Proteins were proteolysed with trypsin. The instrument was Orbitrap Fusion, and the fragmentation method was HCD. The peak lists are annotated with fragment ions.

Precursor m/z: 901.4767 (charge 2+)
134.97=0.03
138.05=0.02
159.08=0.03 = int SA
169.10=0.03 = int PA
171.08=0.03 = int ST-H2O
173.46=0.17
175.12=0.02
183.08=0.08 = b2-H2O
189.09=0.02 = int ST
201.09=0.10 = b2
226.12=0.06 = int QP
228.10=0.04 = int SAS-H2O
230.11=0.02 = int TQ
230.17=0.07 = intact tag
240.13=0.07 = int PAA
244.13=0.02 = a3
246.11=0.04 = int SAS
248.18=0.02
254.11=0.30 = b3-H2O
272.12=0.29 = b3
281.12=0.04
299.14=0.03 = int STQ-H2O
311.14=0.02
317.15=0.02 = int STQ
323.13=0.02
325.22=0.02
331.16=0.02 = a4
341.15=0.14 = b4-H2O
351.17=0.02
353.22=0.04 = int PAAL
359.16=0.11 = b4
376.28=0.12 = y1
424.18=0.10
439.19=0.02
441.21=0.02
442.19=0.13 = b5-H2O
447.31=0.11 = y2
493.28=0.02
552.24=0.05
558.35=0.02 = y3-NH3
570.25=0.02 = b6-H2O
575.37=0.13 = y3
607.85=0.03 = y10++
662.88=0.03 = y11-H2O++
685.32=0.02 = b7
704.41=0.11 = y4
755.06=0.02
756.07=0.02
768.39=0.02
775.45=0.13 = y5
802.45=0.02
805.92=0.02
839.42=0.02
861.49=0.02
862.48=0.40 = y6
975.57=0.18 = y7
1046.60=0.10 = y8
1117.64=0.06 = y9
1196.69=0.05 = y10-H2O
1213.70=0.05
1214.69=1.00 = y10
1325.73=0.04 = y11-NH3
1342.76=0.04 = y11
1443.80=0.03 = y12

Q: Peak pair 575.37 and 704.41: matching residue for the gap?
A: Spacing 129.04 -> glutamate (E), residue mass 129.04.

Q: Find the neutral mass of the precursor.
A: By the relation M = (m/z − 1.00728) × 2, M is 1800.939 Da.

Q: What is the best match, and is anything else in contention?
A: [+42.0106]-ASASTQPAALSAEQAK[+229.1629] - 99%

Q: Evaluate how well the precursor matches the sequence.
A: The m/z should be 901.4783 in theory, so the error is -1.8 ppm.

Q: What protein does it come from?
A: Protein C10 (C12orf57, Q99622), residues 2 to 17.

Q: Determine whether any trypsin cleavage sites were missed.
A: No.

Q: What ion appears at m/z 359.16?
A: m/z 359.16 corresponds to b4, i.e. the first 4 residues (ASAS), charge 1+.